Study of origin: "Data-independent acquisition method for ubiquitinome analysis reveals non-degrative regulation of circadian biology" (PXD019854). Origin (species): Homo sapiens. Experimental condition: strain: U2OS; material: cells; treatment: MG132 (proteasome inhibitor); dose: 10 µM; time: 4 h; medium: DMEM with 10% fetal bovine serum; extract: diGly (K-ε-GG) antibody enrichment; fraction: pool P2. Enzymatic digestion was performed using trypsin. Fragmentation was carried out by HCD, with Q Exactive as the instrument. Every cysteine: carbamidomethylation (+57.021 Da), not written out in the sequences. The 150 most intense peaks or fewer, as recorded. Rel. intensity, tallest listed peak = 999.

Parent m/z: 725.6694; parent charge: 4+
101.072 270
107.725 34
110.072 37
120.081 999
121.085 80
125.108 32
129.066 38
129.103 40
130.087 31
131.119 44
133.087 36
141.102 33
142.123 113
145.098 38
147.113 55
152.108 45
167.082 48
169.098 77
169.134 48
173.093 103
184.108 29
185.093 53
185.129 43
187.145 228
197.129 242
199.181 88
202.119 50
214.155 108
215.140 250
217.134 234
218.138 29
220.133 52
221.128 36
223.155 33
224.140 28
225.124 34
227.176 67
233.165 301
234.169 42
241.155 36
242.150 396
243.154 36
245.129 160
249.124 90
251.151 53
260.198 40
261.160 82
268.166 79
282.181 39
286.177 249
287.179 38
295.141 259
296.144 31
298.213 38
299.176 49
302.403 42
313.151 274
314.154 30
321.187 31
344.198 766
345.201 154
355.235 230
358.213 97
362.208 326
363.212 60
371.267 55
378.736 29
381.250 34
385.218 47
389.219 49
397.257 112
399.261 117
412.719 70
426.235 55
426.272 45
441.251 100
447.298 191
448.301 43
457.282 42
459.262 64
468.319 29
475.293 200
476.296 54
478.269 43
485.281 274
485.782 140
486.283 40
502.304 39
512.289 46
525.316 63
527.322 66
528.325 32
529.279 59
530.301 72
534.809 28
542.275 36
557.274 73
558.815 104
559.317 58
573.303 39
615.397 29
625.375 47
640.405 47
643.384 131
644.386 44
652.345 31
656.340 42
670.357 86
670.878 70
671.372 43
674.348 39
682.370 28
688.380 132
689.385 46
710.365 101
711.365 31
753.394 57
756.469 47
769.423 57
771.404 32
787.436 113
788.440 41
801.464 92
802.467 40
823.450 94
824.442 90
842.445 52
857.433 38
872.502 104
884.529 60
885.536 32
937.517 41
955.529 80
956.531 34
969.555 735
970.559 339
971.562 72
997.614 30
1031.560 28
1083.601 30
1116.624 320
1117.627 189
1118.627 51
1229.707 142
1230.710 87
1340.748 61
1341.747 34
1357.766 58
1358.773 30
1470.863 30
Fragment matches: 147.113 = y1 +K, 260.198 = y2 +I, 397.257 = y3 +H, 525.316 = y4 +Q, 688.380 = y5 +Y, 801.464 = y6 +L, 872.502 = y7 +A, 969.555 = y8 +P, 485.281 = y8 2+, 1116.624 = y9 +F, 558.815 = y9 2+, 1229.707 = y10 +I, 1357.766 = y11 +Q, 1470.863 = y12 +I, 215.140 = b2 +LT, 362.208 = b3 +F, 475.293 = b4 +I, 787.436 = b7 +PSQ, 1031.560 = b9 +PF, 129.103 = y1-H2O, 130.087 = y1-NH3, 1340.748 = y11-NH3, 670.878 = y11-NH3 2+, 197.129 = b2-H2O, 344.198 = b3-H2O, 457.282 = b4-H2O, 769.423 = b7-H2O, 187.145 = a2, 447.298 = a4, 141.102 = internal PA-CO, 145.098 = internal TA-CO, 167.082 = internal PS-H2O, 169.098 = internal PA, 173.093 = internal TA, 185.093 = internal PS, 185.129 = internal AL, 199.181 = internal LI-CO, 214.155 = internal IQ-CO, 217.134 = internal PF-CO, 221.128 = internal TF-CO, 223.155 = internal HI-CO, 227.176 = internal LI, 233.165 = internal FI-CO, 242.150 = internal IQ, 245.129 = internal PF, 249.124 = internal TF, 251.151 = internal HI, 261.160 = internal FI, 268.166 = internal LTA-H2O, 282.181 = internal PAL, 286.177 = internal LTA, 295.141 = internal PSQ-H2O, 298.213 = internal ALI, 313.151 = internal PSQ, 355.235 = internal LIQ, 358.213 = internal FIP, 389.219 = internal QIF, 399.261 = internal LTAL, 426.235 = internal IPSQ, 426.272 = internal ALIQ, 459.262 = internal TFIP, 468.319 = internal LIQI, 502.304 = internal IQIF, 530.301 = internal PFLTA, 542.275 = internal LYQH, 557.274 = internal PSQPF, 573.303 = internal PALYQ, 643.384 = internal PFLTAL, 670.357 = internal PSQPFL, 710.365 = internal PALYQH, 101.072 = imm. Q, 110.072 = imm. H, 120.081 = imm. F, 121.085 = imm. F isotope, 218.138 = internal PF-CO isotope, 234.169 = internal FI-CO isotope, 243.154 = internal IQ isotope, 287.179 = internal LTA isotope, 296.144 = internal PSQ-H2O isotope, 314.154 = internal PSQ isotope, 345.201 = b3-H2O isotope, 363.212 = b3 isotope, 448.301 = a4 isotope, 476.296 = b4 isotope, 485.782 = y8 2+ isotope, 486.283 = y8 2+ 2nd isotope, 559.317 = y9 2+ isotope, 644.386 = internal PFLTAL isotope, 689.385 = y5 isotope, 711.365 = internal PALYQH isotope, 788.440 = b7 isotope, 802.467 = y6 isotope, 970.559 = y8 isotope, 971.562 = y8 2nd isotope, 1117.627 = y9 isotope, 1118.627 = y9 2nd isotope, 1230.710 = y10 isotope, 1341.747 = y11-NH3 isotope, 1358.773 = y11 isotope
Top candidate: LTFIPSQPFLTALIQIFPALYQHIK 99%
Modified residues: none | Theoretical neutral mass: 2898.6412 Da | Matched intensity: 84% | From protein: Protein MON2 homolog (MON2, Q7Z3U7) | Protein positions: 1264-1288 | Protein's organism: Homo sapiens | Stretches of unproven order: L1-T2, P5-Q7, P8-F9, L10-L13